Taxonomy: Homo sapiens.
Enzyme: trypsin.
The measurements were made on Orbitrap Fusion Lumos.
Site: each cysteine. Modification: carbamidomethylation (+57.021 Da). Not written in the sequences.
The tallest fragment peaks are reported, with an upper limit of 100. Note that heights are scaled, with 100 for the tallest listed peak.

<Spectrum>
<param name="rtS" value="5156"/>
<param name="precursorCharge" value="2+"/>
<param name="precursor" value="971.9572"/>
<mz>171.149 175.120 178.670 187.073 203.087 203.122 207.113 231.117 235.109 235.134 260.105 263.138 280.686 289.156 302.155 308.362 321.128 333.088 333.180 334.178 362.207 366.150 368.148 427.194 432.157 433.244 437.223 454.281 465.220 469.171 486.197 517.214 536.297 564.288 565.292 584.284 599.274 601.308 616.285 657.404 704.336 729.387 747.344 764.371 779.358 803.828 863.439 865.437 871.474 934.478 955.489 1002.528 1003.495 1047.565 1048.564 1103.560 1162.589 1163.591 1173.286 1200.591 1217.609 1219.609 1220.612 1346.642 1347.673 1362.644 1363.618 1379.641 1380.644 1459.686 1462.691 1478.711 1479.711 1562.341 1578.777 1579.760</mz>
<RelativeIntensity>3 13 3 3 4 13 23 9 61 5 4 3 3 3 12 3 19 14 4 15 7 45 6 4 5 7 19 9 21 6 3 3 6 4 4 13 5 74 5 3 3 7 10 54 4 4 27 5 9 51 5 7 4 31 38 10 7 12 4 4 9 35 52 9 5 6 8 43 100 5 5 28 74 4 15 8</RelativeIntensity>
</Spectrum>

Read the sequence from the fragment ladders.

With m/z 971.9572 and charge 2+, the precursor has a neutral mass of 1941.900 Da.

Here is the y series, read from the C-terminus and starting from water plus a proton (19.018):
y1 175.120: +156.102 = R
y? 601.308: +426.188 = a gap, left open
y? 764.371: +163.063 = Y
y? 863.439: +99.068 = V
y? 934.478: +71.039 = A
y? 1047.565: +113.087 = L/I
y? 1162.589: +115.024 = D
y? 1219.609: +57.020 = G
y? 1379.641: +160.032 = C(+57.02)
y? 1478.711: +99.070 = V
Step from the last y ion to MH+: 464.20 = a gap, left open

b ions read from the N-terminal end; the starting point is a proton (1.007):
b2 235.109: +234.102 = a gap that could be A + Y, or F + S, or H + P
b3 366.150: +131.041 = M
b4 465.220: +99.070 = V
b5 564.288: +99.068 = V

Putting the steps together: [234.102 Da]MVVCGDLAVY[426.188 Da]R. This is not a full sequence. L = Leu or Ile.

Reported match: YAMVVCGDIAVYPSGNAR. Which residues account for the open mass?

234.102 Da is YA, whose residues add up to 234.100.
426.188 Da is PSGNA, whose residues add up to 426.186.
The peptide's calculated mass is 1941.908 Da.

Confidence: 99%
Interpreted peaks: {"y1": 175.12, "internal AM": 203.09, "internal MV-CO": 203.12, "a2": 207.11, "internal MV": 231.12, "b2": 235.11, "internal VC": 260.11, "internal VY": 263.14, "internal AMV": 302.16, "internal CGD": 333.09, "internal AVY": 334.18, "b3": 366.15, "internal PSGNA": 427.19, "internal VCGD": 432.16, "a4": 437.22, "b4": 465.22, "b5": 564.29, "y6-NH3": 584.28, "y6": 601.31, "y7-NH3": 747.34, "y7": 764.37, "y8": 863.44, "y9": 934.48, "y10": 1047.57, "y10 isotope": 1048.56, "y11": 1162.59, "y12": 1219.61, "y12 isotope": 1220.61, "y13": 1379.64, "y14": 1478.71}